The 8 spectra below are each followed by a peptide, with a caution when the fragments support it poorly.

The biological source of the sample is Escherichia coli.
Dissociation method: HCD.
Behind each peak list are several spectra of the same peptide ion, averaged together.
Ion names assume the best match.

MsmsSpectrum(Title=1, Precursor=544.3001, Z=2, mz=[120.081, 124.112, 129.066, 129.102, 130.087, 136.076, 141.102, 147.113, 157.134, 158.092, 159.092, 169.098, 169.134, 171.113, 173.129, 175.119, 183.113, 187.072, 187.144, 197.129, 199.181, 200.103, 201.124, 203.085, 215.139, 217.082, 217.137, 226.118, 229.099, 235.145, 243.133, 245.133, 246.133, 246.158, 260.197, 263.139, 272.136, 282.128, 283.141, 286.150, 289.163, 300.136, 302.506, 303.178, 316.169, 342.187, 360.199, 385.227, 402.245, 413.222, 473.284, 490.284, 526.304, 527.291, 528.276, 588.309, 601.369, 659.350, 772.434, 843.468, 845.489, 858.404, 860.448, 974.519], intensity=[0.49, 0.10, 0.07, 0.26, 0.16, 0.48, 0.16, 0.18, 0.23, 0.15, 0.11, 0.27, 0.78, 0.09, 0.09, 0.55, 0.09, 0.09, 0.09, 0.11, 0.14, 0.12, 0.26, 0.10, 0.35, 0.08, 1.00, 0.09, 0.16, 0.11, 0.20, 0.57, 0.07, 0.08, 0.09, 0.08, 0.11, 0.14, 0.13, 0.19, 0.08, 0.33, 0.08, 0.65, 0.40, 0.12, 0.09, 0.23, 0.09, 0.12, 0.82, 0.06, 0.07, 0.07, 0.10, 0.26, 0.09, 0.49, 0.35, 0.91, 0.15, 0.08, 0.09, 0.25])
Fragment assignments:
  175.119 y1 +R
  289.163 y2 +N
  360.199 y3 +A
  473.284 y4 +L
  588.309 y5 +D
  659.350 y6 +A
  772.434 y7 +L
  843.468 y8 +A
  974.519 y9 +M
  245.133 b2 +IM
  316.169 b3 +A
  158.092 y1-NH3
  272.136 y2-NH3
  342.187 y3-H2O
  286.150 y5-NH3²⁺
  217.137 a2
  187.072 AD internal
  203.085 MA internal
  246.133 b2 13C
Top hit: IMALADLANR (prob. 99%)

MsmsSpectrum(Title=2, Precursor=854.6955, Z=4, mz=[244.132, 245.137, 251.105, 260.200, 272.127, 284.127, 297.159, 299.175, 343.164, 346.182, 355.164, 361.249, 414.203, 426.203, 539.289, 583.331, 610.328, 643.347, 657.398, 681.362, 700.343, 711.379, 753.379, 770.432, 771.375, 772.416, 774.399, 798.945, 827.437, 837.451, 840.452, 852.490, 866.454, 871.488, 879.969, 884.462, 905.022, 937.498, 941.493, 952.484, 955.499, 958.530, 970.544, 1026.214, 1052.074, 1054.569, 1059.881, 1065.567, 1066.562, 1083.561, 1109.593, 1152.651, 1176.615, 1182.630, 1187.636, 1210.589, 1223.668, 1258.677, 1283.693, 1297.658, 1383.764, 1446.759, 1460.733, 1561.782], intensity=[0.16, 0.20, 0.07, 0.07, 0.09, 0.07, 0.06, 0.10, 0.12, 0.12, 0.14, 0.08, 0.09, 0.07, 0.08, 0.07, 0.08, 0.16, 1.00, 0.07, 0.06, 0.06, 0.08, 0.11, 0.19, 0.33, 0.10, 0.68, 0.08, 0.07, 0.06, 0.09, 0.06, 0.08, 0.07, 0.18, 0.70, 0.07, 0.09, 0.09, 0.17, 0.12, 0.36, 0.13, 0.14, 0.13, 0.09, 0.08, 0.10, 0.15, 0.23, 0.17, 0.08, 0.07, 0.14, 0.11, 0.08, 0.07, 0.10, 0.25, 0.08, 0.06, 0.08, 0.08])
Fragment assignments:
  260.200 y2 +LK
  361.249 y3 +T
  657.398 y6 +PAQ
  772.416 y7 +D
  871.488 y8 +V
  958.530 y9 +S
  1187.636 y11 +TQ
  1383.764 y13 +PV
  770.432 y14²⁺ +R
  798.945 y15²⁺ +G
  905.022 y17²⁺ +VI
  970.544 y18²⁺ +M
  1052.074 y19²⁺ +Y
  1109.593 y20²⁺ +D
  245.137 b2 +IM
  346.182 b3 +T
  700.343 b6 +PEQ
  771.375 b7 +A
  884.462 b8 +L
  941.493 y9-NH3
  753.379 b7-H2O
  866.454 b8-H2O
  272.127 GVD internal
  284.127 DPA internal
  297.159 PAQ internal
  343.164 AGVD internal
  355.164 PEQ internal
  426.203 PEQA internal
  539.289 PEQAL internal
Top hit: IMTPEQALSAGVDYMVIGRPVTQSVDPAQTLK (prob. 60%); alternatively IMTPEQALAAGVDYM(+15.99)VIGRPVTQSVDPAQTLK (prob. 30%)

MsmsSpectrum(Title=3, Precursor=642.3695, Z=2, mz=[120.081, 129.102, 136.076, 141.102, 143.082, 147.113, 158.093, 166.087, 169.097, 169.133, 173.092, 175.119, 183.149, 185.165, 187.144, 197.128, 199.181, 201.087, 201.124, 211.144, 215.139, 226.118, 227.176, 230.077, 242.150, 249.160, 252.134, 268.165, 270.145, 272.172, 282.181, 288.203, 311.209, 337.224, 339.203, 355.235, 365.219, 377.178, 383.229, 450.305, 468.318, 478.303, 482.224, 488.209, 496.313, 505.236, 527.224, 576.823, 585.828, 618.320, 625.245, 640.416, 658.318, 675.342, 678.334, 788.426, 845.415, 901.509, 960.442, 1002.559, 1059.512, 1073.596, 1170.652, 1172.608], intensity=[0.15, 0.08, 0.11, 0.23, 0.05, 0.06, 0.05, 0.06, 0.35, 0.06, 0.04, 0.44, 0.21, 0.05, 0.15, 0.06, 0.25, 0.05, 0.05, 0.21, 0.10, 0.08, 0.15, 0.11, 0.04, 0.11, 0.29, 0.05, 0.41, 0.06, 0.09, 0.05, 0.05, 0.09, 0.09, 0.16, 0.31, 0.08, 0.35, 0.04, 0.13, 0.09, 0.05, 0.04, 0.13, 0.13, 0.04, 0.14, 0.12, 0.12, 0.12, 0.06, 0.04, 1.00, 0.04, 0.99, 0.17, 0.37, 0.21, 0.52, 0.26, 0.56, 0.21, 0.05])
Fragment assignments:
  175.119 y1 +R
  377.178 y3 +SD
  505.236 y4 +Q
  618.320 y5 +I
  675.342 y6 +G
  788.426 y7 +L
  901.509 y8 +I
  1002.559 y9 +T
  1073.596 y10 +A
  1170.652 y11 +P
  585.828 y11²⁺
  211.144 b2 +IP
  282.181 b3 +A
  383.229 b4 +T
  496.313 b5 +I
  158.093 y1-NH3
  488.209 y4-NH3
  658.318 y6-NH3
  576.823 y11-H2O²⁺
  365.219 b4-H2O
  478.303 b5-H2O
  183.149 a2
  355.235 a4
  468.318 a5
  141.102 PA-CO internal
  169.097 PA internal
  173.092 AT internal
  187.144 TI-CO internal
  197.128 TI-H2O internal
  199.181 IL-CO internal
  215.139 TI internal
  227.176 IL internal
  242.150 IQ internal
  252.134 PAT-H2O internal
  270.145 PAT internal
Top hit: IPATILGIQSDR (prob. 99%)

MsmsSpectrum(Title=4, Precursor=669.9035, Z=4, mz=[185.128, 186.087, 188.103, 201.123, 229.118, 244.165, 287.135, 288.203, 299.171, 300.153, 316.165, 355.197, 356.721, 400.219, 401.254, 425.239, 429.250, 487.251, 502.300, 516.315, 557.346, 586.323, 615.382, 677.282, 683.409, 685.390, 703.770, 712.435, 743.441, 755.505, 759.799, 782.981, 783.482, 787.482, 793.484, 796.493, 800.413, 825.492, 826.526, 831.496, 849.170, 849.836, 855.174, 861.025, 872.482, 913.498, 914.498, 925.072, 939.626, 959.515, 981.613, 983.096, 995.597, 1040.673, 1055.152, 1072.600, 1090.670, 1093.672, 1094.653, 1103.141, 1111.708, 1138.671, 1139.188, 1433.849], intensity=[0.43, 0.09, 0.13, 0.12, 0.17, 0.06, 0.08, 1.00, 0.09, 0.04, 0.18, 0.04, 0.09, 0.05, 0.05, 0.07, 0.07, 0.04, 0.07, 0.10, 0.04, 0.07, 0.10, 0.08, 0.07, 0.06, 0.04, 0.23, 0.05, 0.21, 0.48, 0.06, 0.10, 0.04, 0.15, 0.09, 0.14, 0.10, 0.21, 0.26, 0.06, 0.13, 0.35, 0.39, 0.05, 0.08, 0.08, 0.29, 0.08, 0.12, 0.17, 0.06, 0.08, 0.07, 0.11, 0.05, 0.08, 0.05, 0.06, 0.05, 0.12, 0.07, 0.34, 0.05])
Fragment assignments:
  288.203 y2 +LR
  502.300 y4 +VD
  615.382 y5 +I
  712.435 y6 +P
  356.721 y6²⁺
  782.981 y14²⁺
  861.025 y16²⁺ +GV
  925.072 y17²⁺ +K
  981.613 y18²⁺ +I
  1055.152 y19²⁺ +F
  703.770 y19³⁺
  1090.670 y20²⁺ +A
  1139.188 y21²⁺ +P
  759.799 y21³⁺
  793.484 y22³⁺ +T
  831.496 y23³⁺ +N
  855.174 y24³⁺ +A
  185.128 b2 +IA
  299.171 b3 +N
  400.219 b4 +T
  186.087 AN internal
  201.123 VT internal
  229.118 DL internal
  287.135 ANT internal
  316.165 PAF internal
  425.239 PIVD internal
  429.250 PAFI internal
  557.346 PAFIK internal
  783.482 y14²⁺ 13C
Top hit: IANTPAFIKGVTNLRGVIVPIVDLR (prob. 99%)

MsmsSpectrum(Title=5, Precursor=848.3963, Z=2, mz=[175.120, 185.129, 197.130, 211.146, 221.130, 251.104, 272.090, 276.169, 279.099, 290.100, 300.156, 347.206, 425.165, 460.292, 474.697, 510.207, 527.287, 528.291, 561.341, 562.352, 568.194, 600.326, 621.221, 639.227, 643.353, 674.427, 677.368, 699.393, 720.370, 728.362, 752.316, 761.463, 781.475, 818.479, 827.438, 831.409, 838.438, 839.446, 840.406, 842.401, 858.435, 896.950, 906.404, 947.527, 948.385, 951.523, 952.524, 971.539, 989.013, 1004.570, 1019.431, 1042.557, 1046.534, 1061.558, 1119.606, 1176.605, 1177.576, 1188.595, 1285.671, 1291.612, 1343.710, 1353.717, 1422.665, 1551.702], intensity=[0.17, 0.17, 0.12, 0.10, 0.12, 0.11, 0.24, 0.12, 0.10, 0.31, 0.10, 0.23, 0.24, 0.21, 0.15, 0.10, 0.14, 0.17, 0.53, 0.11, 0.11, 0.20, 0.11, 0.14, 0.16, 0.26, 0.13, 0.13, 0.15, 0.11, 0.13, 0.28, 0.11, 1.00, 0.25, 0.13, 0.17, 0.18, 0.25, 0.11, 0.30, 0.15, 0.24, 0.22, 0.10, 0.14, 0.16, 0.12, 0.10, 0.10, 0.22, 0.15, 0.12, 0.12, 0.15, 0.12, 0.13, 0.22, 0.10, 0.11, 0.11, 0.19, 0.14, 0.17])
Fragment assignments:
  175.120 y1 +R
  276.169 y2 +T
  347.206 y3 +A
  460.292 y4 +L
  561.341 y5 +T
  674.427 y6 +L
  761.463 y7 +S
  818.479 y8 +G
  947.527 y9 +E
  1061.558 y10 +N
  1176.605 y11 +D
  1291.612 y12 +D
  562.352 y5 13C
Top hit: KEM(+15.99)DDNEGSLTLATR (prob. 99%)

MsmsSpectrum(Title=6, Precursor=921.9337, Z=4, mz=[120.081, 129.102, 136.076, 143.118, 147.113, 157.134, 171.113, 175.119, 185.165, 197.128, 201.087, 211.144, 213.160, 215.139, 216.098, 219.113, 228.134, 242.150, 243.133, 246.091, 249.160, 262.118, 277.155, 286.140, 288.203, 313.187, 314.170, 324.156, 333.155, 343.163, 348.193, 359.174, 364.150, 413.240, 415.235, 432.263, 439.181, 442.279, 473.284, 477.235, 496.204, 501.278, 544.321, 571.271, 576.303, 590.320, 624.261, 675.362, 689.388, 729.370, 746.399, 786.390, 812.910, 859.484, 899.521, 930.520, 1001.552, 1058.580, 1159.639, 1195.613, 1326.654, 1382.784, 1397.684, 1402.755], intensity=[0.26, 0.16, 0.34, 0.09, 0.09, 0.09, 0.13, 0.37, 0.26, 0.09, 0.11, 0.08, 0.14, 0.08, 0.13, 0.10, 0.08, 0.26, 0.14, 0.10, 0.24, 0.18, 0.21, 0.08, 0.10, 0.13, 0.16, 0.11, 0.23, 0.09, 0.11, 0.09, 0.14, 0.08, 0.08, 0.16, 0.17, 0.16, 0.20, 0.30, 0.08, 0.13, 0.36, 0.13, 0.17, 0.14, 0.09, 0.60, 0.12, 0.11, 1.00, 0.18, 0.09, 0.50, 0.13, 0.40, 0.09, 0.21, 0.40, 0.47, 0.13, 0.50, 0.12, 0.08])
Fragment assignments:
  175.119 y1 +R
  288.203 y2 +L
  473.284 y4 +NA
  544.321 y5 +A
  675.362 y6 +M
  859.484 y8 +LA
  930.520 y9 +A
  1001.552 y10 +A
  501.278 y10²⁺
  1058.580 y11 +G
  812.910 y17²⁺
  277.155 b2 +IY
  348.193 b3 +A
  477.235 b4 +E
  590.320 b5 +L
  689.388 b6 +V
  729.370 y7-NH3
  249.160 a2
  185.165 LV-CO internal
  201.087 AE internal
  213.160 LV internal
  215.139 EL-CO internal
  243.133 EL internal
  262.118 GFG internal
  286.140 TSP internal
  313.187 GAAL internal
  314.170 AEL internal
  324.156 PPE internal
  364.150 YAE internal
  413.240 AELV internal
  439.181 PPEN(+0.98) internal
  496.204 PPEN(+0.98)G internal
  120.081 imm F
  136.076 imm Y
Top hit: IYAELVGFGMSSDAYHMTSPPEN(+0.98)GAGAALAMANALR (prob. 90%)

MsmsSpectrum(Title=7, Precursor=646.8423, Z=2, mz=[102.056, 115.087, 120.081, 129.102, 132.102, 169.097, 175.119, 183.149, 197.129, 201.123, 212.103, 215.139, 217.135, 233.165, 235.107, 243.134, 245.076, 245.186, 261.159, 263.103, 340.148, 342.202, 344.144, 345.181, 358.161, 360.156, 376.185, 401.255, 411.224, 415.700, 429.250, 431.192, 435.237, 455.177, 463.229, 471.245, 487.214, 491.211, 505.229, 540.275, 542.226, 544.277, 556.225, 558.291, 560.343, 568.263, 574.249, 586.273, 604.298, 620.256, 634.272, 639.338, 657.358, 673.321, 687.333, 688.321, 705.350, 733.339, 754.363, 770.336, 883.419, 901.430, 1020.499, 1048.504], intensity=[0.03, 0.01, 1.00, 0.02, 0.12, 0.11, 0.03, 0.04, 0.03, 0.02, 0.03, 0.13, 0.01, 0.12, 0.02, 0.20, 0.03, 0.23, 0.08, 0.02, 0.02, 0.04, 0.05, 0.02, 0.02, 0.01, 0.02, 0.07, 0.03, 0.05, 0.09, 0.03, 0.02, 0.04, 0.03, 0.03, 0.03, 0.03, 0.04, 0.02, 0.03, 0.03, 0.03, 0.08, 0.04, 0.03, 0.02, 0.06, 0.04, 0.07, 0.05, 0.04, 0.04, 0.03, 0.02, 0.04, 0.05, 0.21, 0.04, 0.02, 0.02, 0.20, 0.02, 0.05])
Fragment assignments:
  132.102 y1 +L
  245.186 y2 +I
  560.343 y5 +PAF
  243.134 b2 +IE
  342.202 b3 +V
  471.245 b4 +E
  586.273 b5 +D
  733.339 b6 +F
  901.430 b8 +PA
  1048.504 b9 +F
  568.263 b5-H2O
  883.419 b8-H2O
  215.139 a2
  705.350 a6
  1020.499 a9
  169.097 PA internal
  233.165 FI-CO internal
  235.107 DF-CO internal
  245.076 ED internal
  261.159 FI internal
  263.103 DF internal
  340.148 EVE-H2O internal
  344.144 VED internal
  358.161 EVE internal
  360.156 DFP internal
  429.250 PAFI internal
  431.192 DFPA internal
  463.229 FPAF internal
  491.211 VEDF internal
  102.056 imm E
  120.081 imm F
Top hit: IEVEDFPAFIL (prob. 99%)

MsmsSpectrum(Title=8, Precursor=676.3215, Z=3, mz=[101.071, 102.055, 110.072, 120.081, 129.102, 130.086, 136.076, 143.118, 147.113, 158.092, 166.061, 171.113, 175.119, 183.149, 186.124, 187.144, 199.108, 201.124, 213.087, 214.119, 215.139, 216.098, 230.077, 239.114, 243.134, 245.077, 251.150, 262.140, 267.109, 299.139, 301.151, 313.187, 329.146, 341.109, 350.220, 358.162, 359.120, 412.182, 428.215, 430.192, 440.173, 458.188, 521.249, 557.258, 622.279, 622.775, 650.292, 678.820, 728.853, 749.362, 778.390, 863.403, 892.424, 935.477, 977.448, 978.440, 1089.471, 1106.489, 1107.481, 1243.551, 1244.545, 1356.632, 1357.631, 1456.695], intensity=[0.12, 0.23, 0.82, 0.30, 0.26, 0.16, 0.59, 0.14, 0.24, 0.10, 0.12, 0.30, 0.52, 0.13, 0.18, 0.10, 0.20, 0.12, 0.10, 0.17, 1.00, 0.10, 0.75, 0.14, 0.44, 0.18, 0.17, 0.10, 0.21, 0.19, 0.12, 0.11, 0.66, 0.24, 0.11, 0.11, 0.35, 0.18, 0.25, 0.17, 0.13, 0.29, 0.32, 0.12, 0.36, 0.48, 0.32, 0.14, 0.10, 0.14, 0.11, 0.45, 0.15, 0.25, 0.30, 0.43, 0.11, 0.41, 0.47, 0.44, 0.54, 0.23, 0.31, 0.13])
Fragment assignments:
  175.119 y1 +R
  521.249 y4 +NMT
  650.292 y5 +E
  749.362 y6 +V
  863.403 y7 +N
  978.440 y8 +N(+0.98)
  1107.481 y9 +E
  1244.545 y10 +H
  622.775 y10²⁺
  1357.631 y11 +I
  1456.695 y12 +V
  728.853 y12²⁺
  778.390 y13²⁺ +V
  243.134 b2 +IE
  358.162 b3 +D
  158.092 y1-NH3
  1089.471 y9-H2O
  215.139 a2
  186.124 NV-CO internal
  214.119 NV internal
  230.077 DN internal
  239.114 HE-CO internal
  245.077 ED internal
  251.150 IH internal
  267.109 HE internal
  313.187 NVV internal
  329.146 DNV internal
  341.109 EDN-H2O internal
  350.220 VIH internal
  359.120 EDN internal
  428.215 DNVV internal
  458.188 EDNV internal
  102.055 imm E
  110.072 imm H
Top hit: IEDNVVIHEN(+0.98)NVENMTR (prob. 50%); alternatively IEDN(+0.98)VVIHENNVENMTR (prob. 45%)